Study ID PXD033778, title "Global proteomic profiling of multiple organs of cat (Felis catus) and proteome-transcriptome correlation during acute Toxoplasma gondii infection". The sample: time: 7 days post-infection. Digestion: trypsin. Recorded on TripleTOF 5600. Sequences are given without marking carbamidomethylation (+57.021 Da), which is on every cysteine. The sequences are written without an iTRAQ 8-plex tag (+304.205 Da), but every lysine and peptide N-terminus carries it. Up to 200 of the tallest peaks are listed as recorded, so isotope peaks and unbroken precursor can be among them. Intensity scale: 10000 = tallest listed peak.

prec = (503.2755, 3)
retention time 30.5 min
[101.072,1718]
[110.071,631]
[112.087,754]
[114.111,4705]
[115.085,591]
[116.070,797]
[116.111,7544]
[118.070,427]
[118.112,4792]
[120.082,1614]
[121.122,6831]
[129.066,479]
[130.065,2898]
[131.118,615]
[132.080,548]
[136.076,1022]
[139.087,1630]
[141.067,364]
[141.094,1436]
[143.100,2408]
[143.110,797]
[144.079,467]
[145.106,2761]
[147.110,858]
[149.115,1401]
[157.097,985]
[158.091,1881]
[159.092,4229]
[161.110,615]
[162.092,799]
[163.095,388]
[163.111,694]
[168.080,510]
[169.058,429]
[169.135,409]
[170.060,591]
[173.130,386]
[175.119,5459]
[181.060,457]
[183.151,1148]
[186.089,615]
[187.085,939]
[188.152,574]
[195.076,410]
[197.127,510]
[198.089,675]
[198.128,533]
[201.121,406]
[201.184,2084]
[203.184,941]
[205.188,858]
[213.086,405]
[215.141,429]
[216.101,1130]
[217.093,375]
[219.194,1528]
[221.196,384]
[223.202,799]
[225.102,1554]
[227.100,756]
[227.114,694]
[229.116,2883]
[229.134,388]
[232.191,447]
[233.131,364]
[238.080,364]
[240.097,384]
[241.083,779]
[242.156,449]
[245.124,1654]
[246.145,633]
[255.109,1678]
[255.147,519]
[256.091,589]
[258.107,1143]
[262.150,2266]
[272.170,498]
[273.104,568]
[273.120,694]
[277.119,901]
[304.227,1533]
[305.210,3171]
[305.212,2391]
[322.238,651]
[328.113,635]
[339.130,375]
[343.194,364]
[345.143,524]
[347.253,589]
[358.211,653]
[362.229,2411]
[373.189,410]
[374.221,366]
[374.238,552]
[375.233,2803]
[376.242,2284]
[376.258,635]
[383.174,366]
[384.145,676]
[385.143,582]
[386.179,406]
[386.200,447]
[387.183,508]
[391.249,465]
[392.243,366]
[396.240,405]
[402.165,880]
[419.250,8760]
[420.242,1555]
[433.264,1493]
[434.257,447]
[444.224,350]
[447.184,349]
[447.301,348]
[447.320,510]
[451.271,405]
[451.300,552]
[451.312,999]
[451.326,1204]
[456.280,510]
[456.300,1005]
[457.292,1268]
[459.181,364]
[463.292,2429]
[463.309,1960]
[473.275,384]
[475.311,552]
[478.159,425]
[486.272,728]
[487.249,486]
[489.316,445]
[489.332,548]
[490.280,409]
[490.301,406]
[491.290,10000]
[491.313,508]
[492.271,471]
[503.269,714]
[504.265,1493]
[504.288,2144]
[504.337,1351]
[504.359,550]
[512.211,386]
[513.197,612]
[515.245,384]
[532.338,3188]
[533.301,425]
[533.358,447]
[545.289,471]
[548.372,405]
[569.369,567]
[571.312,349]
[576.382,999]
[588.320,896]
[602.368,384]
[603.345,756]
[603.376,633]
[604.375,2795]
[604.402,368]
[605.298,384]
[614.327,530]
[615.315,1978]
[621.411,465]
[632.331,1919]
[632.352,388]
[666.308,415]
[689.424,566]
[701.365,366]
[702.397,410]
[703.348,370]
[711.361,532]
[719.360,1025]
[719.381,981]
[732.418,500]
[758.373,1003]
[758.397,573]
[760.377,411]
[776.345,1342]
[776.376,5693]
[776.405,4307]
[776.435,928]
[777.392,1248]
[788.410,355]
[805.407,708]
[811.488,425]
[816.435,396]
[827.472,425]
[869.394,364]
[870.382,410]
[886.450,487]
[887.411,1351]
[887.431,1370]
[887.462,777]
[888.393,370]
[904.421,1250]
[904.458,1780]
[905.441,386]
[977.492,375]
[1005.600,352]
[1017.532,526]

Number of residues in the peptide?
A total of 10 residues.

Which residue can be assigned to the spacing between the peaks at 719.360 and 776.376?
The distance between the peaks is 57.016, which fits the residue mass of glycine (G), 57.021.

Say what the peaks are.
* 175.119 = y1
* 262.150 = y2
* 375.233 = y3
* 632.331 = y5
* 719.360 = y6
* 776.376 = y7
* 904.458 = y8
* 1017.532 = y9
* 491.290 = b1
* 604.375 = b2
* 732.418 = b3
* 158.091 = y1-NH3
* 245.124 = y2-NH3
* 358.211 = y3-NH3
* 486.272 = y4-H2O
* 487.249 = y4-NH3
* 614.327 = y5-H2O
* 615.315 = y5-NH3
* 701.365 = y6-H2O
* 758.373 = y7-H2O
* 886.450 = y8-H2O
* 887.431 = y8-NH3
* 463.292 = a1
* 576.382 = a2
* 255.109 = int QGS-H2O
* 273.120 = int QGS
* 386.200 = int LQGS
* 112.087 = immonium R-NH3
* 159.092 = immonium W
* 305.210 = intact tag
* 114.111 = tag reporter
* 116.111 = tag reporter
* 118.112 = tag reporter
* 121.122 = tag reporter

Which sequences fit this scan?
- WLQGSQELSR: secure, 99%

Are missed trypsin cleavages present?
No.